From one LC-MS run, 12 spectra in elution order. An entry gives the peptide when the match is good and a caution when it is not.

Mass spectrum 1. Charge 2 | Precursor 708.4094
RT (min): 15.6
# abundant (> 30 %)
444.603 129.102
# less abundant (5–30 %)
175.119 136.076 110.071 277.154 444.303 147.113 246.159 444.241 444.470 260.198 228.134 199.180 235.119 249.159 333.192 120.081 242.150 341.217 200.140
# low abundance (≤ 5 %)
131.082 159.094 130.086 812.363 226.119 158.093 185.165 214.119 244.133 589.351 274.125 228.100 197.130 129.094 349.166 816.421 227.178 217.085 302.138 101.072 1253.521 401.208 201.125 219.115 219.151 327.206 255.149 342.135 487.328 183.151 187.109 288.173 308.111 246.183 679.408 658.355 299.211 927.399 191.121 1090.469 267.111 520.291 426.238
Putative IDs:
#1 SAKEDSVVIQVLK | less likely, 35%
Measured neutral mass: 1414.804 Da
Peak assignments: y1-18 = 129.102, y1 = 147.113, y2 = 260.198, a2 = 131.082, y1-17 = 130.086, b8 = 816.421, immonium Q = 101.072, y4 = 487.328

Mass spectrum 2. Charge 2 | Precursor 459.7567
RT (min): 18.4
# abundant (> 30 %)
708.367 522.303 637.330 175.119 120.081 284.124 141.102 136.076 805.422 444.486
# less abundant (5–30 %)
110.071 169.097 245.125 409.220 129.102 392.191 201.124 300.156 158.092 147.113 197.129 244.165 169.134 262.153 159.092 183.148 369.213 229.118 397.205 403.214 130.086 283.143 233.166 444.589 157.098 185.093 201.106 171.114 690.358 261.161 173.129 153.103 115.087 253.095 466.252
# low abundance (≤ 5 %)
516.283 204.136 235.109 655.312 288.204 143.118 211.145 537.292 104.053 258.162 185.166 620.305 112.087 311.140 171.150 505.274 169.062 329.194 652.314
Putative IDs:
#1 IPADLFSR | almost certain, 99%
Mass error: +1.9 ppm | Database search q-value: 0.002 | Measured neutral mass: 917.499 Da | Order not fixed by the main ion series: none
Peak assignments: y6 = 708.367, y4 = 522.303, y5 = 637.330, y1 = 175.119, immonium F = 120.081, int. PAD = 284.124, int. PA-28 = 141.102, y7 = 805.422, int. PA = 169.097, y2-17 = 245.125, y3 = 409.220, y3-17 = 392.191, int. DL-28 = 201.124, int. ADL = 300.156, y1-17 = 158.092, y2 = 262.153, a2 = 183.148, a4 = 369.213, int. DL = 229.118, b4 = 397.205, y7(2+) = 403.214, int. LF-28 = 233.166, y6-18 = 690.358, int. LF = 261.161, int. FS = 235.109, b2 = 211.145, y5-17 = 620.305, immonium R-17 = 112.087, y4-17 = 505.274

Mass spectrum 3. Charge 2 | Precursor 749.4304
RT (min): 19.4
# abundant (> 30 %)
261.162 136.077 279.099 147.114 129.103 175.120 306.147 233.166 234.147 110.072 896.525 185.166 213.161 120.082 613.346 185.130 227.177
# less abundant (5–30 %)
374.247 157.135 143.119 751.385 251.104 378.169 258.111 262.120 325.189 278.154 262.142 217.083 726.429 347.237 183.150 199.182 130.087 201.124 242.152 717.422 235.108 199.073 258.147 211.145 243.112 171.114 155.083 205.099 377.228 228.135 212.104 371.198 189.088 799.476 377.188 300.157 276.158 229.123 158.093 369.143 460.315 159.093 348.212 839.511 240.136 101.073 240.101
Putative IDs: unassigned
Measured neutral mass: 1496.846 Da

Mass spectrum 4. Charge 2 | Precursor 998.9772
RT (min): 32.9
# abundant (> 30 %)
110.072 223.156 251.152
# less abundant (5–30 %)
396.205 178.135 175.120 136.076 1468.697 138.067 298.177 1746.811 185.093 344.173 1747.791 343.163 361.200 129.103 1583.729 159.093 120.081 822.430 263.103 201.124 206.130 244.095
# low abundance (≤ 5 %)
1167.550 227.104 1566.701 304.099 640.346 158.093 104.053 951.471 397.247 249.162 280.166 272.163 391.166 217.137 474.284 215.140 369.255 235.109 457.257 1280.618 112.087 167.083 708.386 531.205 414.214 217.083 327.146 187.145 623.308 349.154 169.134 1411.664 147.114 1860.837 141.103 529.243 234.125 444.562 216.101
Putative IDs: no peptide assigned
Measured neutral mass: 1995.940 Da

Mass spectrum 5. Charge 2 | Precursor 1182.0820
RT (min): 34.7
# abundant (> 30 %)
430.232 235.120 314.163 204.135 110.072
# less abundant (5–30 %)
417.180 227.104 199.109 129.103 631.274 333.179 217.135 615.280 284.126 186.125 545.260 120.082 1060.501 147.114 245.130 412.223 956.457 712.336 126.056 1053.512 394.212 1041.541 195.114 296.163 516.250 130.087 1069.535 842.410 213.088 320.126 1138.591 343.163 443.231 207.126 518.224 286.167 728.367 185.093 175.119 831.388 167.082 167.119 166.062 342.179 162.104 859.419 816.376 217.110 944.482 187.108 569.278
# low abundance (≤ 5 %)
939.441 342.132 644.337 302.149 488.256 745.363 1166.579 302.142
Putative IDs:
#1 HPPPTFGDLNNLPFGDVDPEGK | highly likely, 90%
Mass error: +11.2 ppm | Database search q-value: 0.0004 | Measured neutral mass: 2362.149 Da | Order not fixed by the main ion series: H1-P2, P3-L12, P13-F14, G15-V17
Peak assignments: y4 = 430.232, b2 = 235.120, b3-18 = 314.163, y2 = 204.135, immonium H = 110.072, int. PFGD = 417.180, int. PE = 227.104, int. PT = 199.109, y1-18 = 129.103, int. PFGDVD = 631.274, y3 = 333.179, int. PF-28 = 217.135, int. PPTFGD = 615.280, int. PEG = 284.126, y2-18 = 186.125, y5 = 545.260, immonium F = 120.082, y10 = 1060.501, y1 = 147.114, int. PF = 245.130, y4-18 = 412.223, int. PP = 195.114, int. PPT = 296.163, int. PFGDV = 516.250, y1-17 = 130.087, int. DP = 213.088, int. FGD = 320.126, int. DLN = 343.163, int. PPTF = 443.231, a2 = 207.126, int. PTFGD = 518.224, int. DP-28 = 185.093, b8-18 = 831.388, int. PP-28 = 167.119, int. LNN = 342.179, y8 = 816.376, b2-18 = 217.110, y2-17 = 187.108, int. DPE = 342.132, int. PFG = 302.149

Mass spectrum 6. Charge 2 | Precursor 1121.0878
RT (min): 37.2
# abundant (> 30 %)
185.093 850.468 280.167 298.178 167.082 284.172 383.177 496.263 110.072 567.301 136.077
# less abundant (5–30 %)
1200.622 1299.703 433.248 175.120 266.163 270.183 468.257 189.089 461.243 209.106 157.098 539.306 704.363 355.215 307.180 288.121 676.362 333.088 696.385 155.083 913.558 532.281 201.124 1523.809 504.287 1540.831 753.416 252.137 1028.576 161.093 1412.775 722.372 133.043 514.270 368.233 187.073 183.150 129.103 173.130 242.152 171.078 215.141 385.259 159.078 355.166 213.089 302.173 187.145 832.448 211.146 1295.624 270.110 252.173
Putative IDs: no reliable match
Measured neutral mass: 2240.161 Da

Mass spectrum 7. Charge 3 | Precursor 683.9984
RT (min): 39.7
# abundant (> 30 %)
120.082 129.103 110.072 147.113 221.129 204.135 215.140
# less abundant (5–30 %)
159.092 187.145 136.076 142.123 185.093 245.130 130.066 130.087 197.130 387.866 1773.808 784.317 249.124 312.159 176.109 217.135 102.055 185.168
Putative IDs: no peptide assigned
Measured neutral mass: 2048.973 Da

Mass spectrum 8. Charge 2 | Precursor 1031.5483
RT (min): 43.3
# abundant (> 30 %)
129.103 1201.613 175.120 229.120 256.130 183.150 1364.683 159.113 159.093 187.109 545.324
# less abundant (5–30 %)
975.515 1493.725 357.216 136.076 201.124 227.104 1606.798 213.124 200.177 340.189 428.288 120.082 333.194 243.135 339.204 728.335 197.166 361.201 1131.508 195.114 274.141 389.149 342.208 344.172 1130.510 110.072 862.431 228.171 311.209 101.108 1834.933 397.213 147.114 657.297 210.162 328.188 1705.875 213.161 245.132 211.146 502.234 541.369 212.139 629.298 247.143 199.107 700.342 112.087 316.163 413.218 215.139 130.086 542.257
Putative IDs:
#1 KVEVLEYPELGMEAIWR | almost certain, 99%
Mass error: +10.4 ppm | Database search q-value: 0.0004 | Measured neutral mass: 2061.082 Da | Order not fixed by the main ion series: K1-V2, P8-E9, G11-E13, A14-I15
Peak assignments: y10 = 1201.613, y1 = 175.120, int. VE = 229.120, y11 = 1364.683, immonium W = 159.093, y4 = 545.324, y8 = 975.515, y12 = 1493.725, b3 = 357.216, immonium Y = 136.076, int. VE-28 = 201.124, int. PE = 227.104, y13 = 1606.798, a2 = 200.177, b3-17 = 340.189, int. LE = 243.135, b3-18 = 339.204, y2 = 361.201, int. GMEA = 389.149, y2-17 = 344.172, y7 = 862.431, b2 = 228.171, a1 = 101.108, y15 = 1834.933, int. PELG = 397.213, int. PELGME = 657.297, b2-18 = 210.162, int. VEV = 328.188, y14 = 1705.875, int. VL = 213.161, b2-17 = 211.146, immonium R-17 = 112.087, int. LE-28 = 215.139

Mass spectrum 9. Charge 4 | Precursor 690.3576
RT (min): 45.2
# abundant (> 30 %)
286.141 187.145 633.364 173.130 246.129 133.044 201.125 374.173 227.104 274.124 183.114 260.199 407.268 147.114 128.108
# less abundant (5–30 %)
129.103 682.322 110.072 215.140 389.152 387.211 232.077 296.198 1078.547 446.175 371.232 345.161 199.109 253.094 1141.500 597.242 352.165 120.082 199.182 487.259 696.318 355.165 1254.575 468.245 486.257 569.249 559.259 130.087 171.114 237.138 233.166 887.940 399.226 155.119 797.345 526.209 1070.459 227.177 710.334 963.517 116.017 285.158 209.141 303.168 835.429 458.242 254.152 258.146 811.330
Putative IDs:
#1 VTLGDLC(+57.02)LLAC(+57.02)LDHVDKSDPEFLK | highly likely, 90%
Mass error: +10.7 ppm | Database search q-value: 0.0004 | Measured neutral mass: 2757.401 Da | Order not fixed by the main ion series: V1-T2, L3-G4, L6-V15, S18-D19, P20-E21
Peak assignments: int. LGD = 286.141, y5 = 633.364, a2 = 173.130, immonium C(cam) = 133.044, b2 = 201.125, int. PEF = 374.173, b2-18 = 183.114, y2 = 260.199, y3 = 407.268, y1 = 147.114, y1-18 = 129.103, immonium H = 110.072, int. DLC(+57.02) = 389.152, int. LC(+57.02)L = 387.211, b3-18 = 296.198, y9 = 1078.547, int. GDLC(+57.02) = 446.175, b4 = 371.232, int. LAC(+57.02) = 345.161, int. DHV = 352.165, immonium F = 120.082, int. PEFL = 487.259, b5-18 = 468.245, b5 = 486.257, y1-17 = 130.087, int. LGDL = 399.226, int. C(+57.02)LDH = 526.209, y8 = 963.517, y7 = 835.429

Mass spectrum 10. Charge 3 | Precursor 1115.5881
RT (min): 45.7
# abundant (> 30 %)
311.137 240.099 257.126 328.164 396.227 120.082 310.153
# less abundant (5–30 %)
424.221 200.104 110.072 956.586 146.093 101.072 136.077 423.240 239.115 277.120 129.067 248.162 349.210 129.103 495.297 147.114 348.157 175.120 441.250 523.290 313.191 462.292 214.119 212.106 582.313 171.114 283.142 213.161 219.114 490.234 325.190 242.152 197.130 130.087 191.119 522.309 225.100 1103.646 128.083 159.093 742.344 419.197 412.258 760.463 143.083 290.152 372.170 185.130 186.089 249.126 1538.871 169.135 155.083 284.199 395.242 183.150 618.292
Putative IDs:
#1 QQALVAAAFEAQANAYC(+57.02)PISHFPVGAAVLTTK | highly likely, 90%
Mass error: +12.0 ppm | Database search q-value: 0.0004 | Measured neutral mass: 3343.742 Da | Order not fixed by the main ion series: V5-H21, P23-V24, G25-V28
Peak assignments: b3-17 = 311.137, b2-17 = 240.099, b2 = 257.126, b3 = 328.164, int. PVGAA = 396.227, immonium F = 120.082, b3-18 = 310.153, b4-17 = 424.221, int. QA = 200.104, immonium H = 110.072, y10 = 956.586, a1 = 101.072, immonium Y = 136.077, b4-18 = 423.240, b2-18 = 239.115, int. FE = 277.120, int. GA = 129.067, y2 = 248.162, y3 = 349.210, y1-18 = 129.103, int. PVGAAV = 495.297, y1 = 147.114, int. AFE = 348.157, b4 = 441.250, b5-17 = 523.290, int. QAL = 313.191, y4 = 462.292, int. AAA = 214.119, int. VA = 171.114, int. LV = 213.161, int. AF = 219.114, int. PVGA = 325.190, int. VAA = 242.152, int. PV = 197.130, y1-17 = 130.087, int. AF-28 = 191.119, b5-18 = 522.309, int. SH = 225.100, y11 = 1103.646, int. AAFE = 419.197, int. QALV = 412.258, y8 = 760.463, int. AA = 143.083, int. AAF = 290.152, int. SHF = 372.170, int. AL = 185.130, int. AN = 186.089, int. FE-28 = 249.126, int. PV-28 = 169.135, int. ALV = 284.199

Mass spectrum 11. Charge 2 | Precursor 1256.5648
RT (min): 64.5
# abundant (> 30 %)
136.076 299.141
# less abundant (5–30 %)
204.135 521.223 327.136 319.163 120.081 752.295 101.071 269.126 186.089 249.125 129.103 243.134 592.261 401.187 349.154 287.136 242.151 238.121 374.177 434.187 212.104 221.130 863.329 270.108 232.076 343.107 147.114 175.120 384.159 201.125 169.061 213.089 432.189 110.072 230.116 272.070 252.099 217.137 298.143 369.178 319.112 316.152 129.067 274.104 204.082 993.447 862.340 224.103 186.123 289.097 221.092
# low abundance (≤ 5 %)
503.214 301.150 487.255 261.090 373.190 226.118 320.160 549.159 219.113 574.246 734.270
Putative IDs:
#1 YYGQTFADSILEMLQC(+57.02)ASDDGK | highly likely, 90%
Mass error: +8.6 ppm | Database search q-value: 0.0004 | Measured neutral mass: 2511.115 Da | Order not fixed by the main ion series: Q4-Q15
Peak assignments: immonium Y = 136.076, a2 = 299.141, y2 = 204.135, y5 = 521.223, b2 = 327.136, y3 = 319.163, immonium F = 120.081, y7 = 752.295, immonium Q = 101.071, int. GQT-18 = 269.126, int. GQ = 186.089, int. TF = 249.125, y1-18 = 129.103, int. LE = 243.134, y6 = 592.261, int. YGQ = 349.154, int. GQT = 287.136, int. LQ = 242.151, int. LEM = 374.177, y4 = 434.187, int. QT-18 = 212.104, int. TF-28 = 221.130, y8-17 = 863.329, int. C(+57.02)A = 232.076, y1 = 147.114, b3 = 384.159, int. SI = 201.125, int. QT = 230.116, int. DSI-18 = 298.143, int. C(+57.02)AS = 319.112, int. DSI = 316.152, int. ADS = 274.104, int. C(+57.02)A-28 = 204.082, y8-18 = 862.340, y2-18 = 186.123, int. QC(+57.02) = 289.097, int. YG = 221.092, y5-18 = 503.214, y3-18 = 301.150, int. EM = 261.090, int. MLQ = 373.190, int. TFA = 320.160, int. FA = 219.113, y6-18 = 574.246

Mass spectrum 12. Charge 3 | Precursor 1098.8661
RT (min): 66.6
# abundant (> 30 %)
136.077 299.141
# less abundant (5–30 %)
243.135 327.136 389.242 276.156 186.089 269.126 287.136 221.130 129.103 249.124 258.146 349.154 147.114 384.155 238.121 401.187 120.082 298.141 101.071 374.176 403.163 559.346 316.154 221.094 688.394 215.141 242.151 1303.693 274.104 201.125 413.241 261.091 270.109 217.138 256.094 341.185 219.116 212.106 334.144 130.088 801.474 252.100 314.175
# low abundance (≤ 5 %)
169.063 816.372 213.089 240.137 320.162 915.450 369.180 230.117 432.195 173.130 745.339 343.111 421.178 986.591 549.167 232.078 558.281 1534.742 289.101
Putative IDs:
#1 YYGQTFADSILEMLQC(+57.02)ASDDGKLEAVLEK | highly likely, 90%
Mass error: +8.9 ppm | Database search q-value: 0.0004 | Measured neutral mass: 3293.576 Da | Order not fixed by the main ion series: Q4-Q15, C16-A17, S18-D20, G21-K22, A25-V26
Peak assignments: immonium Y = 136.077, a2 = 299.141, int. LE = 243.135, b2 = 327.136, y3 = 389.242, y2 = 276.156, int. GQ = 186.089, int. GQT-18 = 269.126, int. GQT = 287.136, int. TF-28 = 221.130, y1-18 = 129.103, int. TF = 249.124, y2-18 = 258.146, int. YGQ = 349.154, y1 = 147.114, b3 = 384.155, immonium F = 120.082, int. DSI-18 = 298.141, immonium Q = 101.071, int. LEM = 374.176, y5 = 559.346, int. DSI = 316.154, int. YG = 221.094, y6 = 688.394, int. LE-28 = 215.141, int. LQ = 242.151, y12 = 1303.693, int. ADS = 274.104, int. SI = 201.125, int. LEAV = 413.241, int. EM = 261.091, int. ADS-18 = 256.094, int. FA = 219.116, int. QT-18 = 212.106, int. FAD = 334.144, y1-17 = 130.088, y7 = 801.474, int. LEA = 314.175, int. TFA = 320.162, int. QT = 230.117, int. SI-28 = 173.130, y9 = 986.591, int. C(+57.02)A = 232.078, y14 = 1534.742

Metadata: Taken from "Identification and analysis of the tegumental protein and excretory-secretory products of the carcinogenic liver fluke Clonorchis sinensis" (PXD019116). The study covers Rattus norvegicus and Clonorchis sinensis. Conditions of this sample: time: adult stage. Digestion: trypsin. Measurements were performed with LTQ Orbitrap Elite as the instrument.